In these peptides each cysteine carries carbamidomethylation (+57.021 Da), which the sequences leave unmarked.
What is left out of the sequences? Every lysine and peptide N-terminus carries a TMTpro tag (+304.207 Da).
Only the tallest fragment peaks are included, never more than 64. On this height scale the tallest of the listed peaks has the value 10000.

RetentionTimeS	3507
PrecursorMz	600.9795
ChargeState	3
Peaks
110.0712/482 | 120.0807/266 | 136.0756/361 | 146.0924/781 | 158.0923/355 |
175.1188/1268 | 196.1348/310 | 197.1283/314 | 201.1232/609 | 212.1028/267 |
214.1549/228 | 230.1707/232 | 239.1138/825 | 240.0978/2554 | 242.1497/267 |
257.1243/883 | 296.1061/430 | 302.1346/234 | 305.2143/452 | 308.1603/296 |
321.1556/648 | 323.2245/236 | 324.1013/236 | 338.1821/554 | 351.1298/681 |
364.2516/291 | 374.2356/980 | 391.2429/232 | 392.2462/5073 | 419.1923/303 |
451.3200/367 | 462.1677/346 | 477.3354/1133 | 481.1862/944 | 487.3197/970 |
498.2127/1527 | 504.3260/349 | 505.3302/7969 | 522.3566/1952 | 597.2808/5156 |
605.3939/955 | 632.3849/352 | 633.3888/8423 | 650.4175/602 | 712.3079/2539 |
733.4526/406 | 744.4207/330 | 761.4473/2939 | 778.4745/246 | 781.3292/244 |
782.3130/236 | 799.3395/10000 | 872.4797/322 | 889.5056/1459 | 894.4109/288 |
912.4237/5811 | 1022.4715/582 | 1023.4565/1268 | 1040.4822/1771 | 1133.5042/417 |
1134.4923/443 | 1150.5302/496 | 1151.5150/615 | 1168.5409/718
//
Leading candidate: SLQQQLSDVCYR (99%)
Molecular formula: C70[13C]7H126N20[15N]2O25S
Calculated monoisotopic mass: 1799.9161 Da
Precursor mass error: +0.3 ppm
Cleavages seen: 11 of 11
Taxon: Rattus norvegicus
Order taken from the database: none
Annotation: 799.3395 y6, 633.3888 b3, 505.3302 b2, 912.4237 y7, 597.2808 y4, 392.2462 b1, 761.4473 b4, 712.3079 y5, 1040.4822 y8, 498.2127 y3, 889.5056 b5, 175.1188 y1, 1023.4565 y8-17, 477.3354 a2, 487.3197 b2-18, 605.3939 a3, 481.1862 y3-17, 257.1243 int(QQ), 1168.5409 y9, 321.1556 y2-17, 1151.5150 y9-17, 201.1232 int(LS), 1022.4715 y8-18, 338.1821 y2, 1150.5302 y9-18, 305.2143 intact tag, 296.1061 int(CY-28), 733.4526 a4, 136.0756 immonium Y, 158.0923 y1-17, 462.1677 int(SDVC), 744.4207 b4-17, 872.4797 b5-17, 364.2516 a1, 894.4109 y7-18, 242.1497 int(LQ), 781.3292 y6-18, 782.3130 y6-17, 324.1013 int(CY), 302.1346 int(SDV), 214.1549 int(LQ-28)

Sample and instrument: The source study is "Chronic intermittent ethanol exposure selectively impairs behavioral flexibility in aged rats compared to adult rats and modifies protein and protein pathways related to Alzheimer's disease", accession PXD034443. Taxonomy: Rattus norvegicus. Sample conditions: material: hippocampus; time: young adult (8 weeks old at start); tmt mix: ethanol gavage and water gavage rats; fraction: 24. For digestion, trypsin was used. For these measurements the instrument was Q Exactive HF.